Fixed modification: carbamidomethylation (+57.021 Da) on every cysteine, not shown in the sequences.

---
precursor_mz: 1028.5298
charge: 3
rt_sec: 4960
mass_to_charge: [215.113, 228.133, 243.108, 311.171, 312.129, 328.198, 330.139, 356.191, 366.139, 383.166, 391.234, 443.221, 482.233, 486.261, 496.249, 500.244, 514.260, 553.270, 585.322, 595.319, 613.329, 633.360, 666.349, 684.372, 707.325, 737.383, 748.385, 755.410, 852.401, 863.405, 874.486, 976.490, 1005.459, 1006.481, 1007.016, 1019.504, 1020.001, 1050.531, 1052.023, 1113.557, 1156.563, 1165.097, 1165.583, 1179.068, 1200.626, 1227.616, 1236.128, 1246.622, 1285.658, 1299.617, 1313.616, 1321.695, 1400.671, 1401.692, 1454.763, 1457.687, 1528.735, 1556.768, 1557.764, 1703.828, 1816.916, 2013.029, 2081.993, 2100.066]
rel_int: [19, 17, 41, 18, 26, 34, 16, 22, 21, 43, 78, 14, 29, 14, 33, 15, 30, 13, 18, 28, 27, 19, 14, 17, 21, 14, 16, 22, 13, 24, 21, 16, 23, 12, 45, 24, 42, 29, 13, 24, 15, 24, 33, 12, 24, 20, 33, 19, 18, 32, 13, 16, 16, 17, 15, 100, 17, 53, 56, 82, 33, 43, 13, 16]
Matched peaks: y(3) +PFK 391.234, y(5) +LE 633.360, y(6) +D 748.385, y(7) +D 863.405, y(8) +I 976.490, y(9) +H 1113.557, y(11) +GE 1299.617, y(12) +T 1400.671, y(13) +G 1457.687, y(14) +V 1556.768, y(15) +F 1703.828, y(16) +I 1816.916, y(18) +PV 2013.029, y(18) 2+ 1007.016, y(19) +S 2100.066, y(19) 2+ 1050.531, y(21) 2+ +TQ 1165.097, y(23) 2+ +AA 1236.128, y(24) 2+ +V 1285.658, b(4) 243.108, b(5) +L 356.191, b(6) +S 443.221, b(7) +A 514.260, b(8) +V 613.329, b(9) +A 684.372, b(10) +A 755.410, y(21)-NH3 2+ 1156.563, y(23)-NH3 2+ 1227.616, b(7)-H2O 496.249, b(8)-H2O 595.319, b(9)-H2O 666.349, b(10)-H2O 737.383, a(4) 215.113, a(5) 328.198, y(14) M+1 1557.764
Top hit: GGGALSAVAATQSPVIFVGTGEHIDDLEPFK
Certainty: 99%
Error: +2.1 ppm; Intensity explained: 66%; Bond coverage: 21 of 30; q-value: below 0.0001; Protein: Signal recognition particle 54 kDa protein (A0A7M7QI41); Neutral mass: 3082.568 Da

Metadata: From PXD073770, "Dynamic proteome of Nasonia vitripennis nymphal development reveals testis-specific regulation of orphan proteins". This one is from Nasonia vitripennis. The peptides result from digestion with trypsin. Instrument: Q Exactive HF.